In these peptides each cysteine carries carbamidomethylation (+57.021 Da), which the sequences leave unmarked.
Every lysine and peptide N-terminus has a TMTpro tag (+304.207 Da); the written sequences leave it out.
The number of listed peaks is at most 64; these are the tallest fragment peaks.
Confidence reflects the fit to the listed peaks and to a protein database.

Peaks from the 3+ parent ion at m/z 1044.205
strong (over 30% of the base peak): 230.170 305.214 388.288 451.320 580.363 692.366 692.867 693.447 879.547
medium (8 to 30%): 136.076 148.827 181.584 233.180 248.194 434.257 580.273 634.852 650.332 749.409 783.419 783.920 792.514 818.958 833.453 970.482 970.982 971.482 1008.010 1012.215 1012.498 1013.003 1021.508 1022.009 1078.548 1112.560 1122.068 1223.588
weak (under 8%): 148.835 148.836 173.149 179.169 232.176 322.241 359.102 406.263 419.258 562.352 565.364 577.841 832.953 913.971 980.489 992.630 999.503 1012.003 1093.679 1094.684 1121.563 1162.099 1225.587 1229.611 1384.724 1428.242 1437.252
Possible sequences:
  ETDKADDIS(ph)VCDTISVIEK 0.99
Molecular formula: C112[13C]21H224N25[15N]6O49PS | Calculated mass: 3129.5974 Da | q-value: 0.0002 | Measured neutral mass: 3129.593 Da
Fragment ions:
m/z 305.214: tag ion
m/z 406.263: a1
m/z 434.257: b1
m/z 451.320: y1
m/z 562.352: y2-18
m/z 580.363: y2
m/z 634.852: b6(2+)
m/z 650.332: b3
m/z 692.366: b7(2+)
m/z 692.867: b7(2+)+i
m/z 693.447: y3
m/z 783.419: b9-98(2+)
m/z 783.920: b9-98(2+)+i
m/z 792.514: y4
m/z 832.953: b10-98(2+)
m/z 833.453: b10-98(2+)+i
m/z 879.547: y5
m/z 970.482: b12-98(2+)
m/z 970.982: b12-98(2+)+i
m/z 971.482: b12-98(2+)+2i
m/z 992.630: y6
m/z 1093.679: y7
m/z 1094.684: y7+i

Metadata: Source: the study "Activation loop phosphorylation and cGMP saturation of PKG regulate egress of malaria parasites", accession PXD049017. Sample source (organism): Plasmodium falciparum 3D7. Recorded for this sample: strain: 3D7; material: schizonts; treatment: compound 2 for 2 h then washout for 15 min; extract: phosphopeptides (SMOAC TiO2 and Fe-NTA), high pH reversed-phase fraction; tmt mix: PKG-GFP control, pkg T695A and pkg T695E lines (rapamycin treated), 3 biological x 2 technical replicates; fraction: 4. Proteins were proteolysed with trypsin. The fragmentation method was HCD, and the measurements were made on Orbitrap Eclipse.